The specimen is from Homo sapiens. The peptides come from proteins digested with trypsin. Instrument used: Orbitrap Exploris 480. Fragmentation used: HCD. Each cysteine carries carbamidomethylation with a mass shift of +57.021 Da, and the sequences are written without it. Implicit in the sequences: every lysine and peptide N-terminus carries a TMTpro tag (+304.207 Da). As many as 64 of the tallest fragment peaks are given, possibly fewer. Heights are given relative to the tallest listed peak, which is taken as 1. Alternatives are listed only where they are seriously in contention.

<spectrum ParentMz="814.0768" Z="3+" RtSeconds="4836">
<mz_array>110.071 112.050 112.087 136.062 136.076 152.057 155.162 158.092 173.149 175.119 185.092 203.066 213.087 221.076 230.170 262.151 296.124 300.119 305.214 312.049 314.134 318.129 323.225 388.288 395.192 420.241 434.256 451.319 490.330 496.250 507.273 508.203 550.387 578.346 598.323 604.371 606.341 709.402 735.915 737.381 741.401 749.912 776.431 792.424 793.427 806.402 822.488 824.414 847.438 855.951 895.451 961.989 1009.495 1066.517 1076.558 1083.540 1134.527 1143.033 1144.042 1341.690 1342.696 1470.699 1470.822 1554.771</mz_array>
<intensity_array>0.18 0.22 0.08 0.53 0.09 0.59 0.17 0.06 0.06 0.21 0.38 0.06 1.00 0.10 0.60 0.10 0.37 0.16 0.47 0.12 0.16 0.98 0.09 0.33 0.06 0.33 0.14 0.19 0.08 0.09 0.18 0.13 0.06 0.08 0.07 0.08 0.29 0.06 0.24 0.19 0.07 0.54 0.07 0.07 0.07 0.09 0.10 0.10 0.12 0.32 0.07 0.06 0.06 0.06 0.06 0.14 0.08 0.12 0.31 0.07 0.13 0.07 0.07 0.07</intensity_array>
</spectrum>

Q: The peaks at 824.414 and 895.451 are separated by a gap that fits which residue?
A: The residue matching the gap of 71.037 is alanine (A), residue mass 71.037.

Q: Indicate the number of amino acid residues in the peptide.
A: Residue count: 18.

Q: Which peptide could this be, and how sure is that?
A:
#1 DSVMSANGKPDPDTVPDS	0.99

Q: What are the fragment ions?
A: 203.066 = y(2)-H2O; 221.076 = y(2); 296.124 = internal-PDT-H2O; 300.119 = y(3)-H2O; 305.214 = cleaved tag; 314.134 = internal-PDT; 318.129 = y(3); 420.241 = b(1); 507.273 = b(2); 578.346 = a(3); 604.371 = internal-NGK; 606.341 = b(3); 737.381 = b(4); 741.401 = b(9)-NH3++; 749.912 = b(9)++; 806.402 = b(5)-H2O; 824.414 = b(5); 847.438 = b(11)-NH3++; 855.951 = b(11)++; 895.451 = b(6); 961.989 = b(13)++; 1009.495 = b(7); 1066.517 = b(8)

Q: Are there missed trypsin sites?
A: No site was missed.